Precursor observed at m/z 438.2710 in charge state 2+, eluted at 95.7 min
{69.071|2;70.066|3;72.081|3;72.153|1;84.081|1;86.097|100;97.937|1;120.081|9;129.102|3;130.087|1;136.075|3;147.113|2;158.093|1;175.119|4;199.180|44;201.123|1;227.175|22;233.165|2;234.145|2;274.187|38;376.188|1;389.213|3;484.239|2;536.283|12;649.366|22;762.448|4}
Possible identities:
1) ILIFDVR (99%)
Elemental formula: C42H70N10O10; Monoisotopic mass: 874.5276 Da; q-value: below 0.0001; Precursor neutral mass: 874.527 Da
Matched peaks: 72.08 Imm-V; 86.10 Imm-L/I; 120.08 Imm-F; 158.09 y1-NH3; 175.12 y1; 199.18 a2; 227.18 b2; 274.19 y2; 376.19 int(IFD); 389.21 y3; 536.28 y4; 649.37 y5; 762.45 y6

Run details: Source species: Nematostella vectensis. For digestion, trypsin was used. Fragment spectra were generated by HCD and measured on Q Exactive.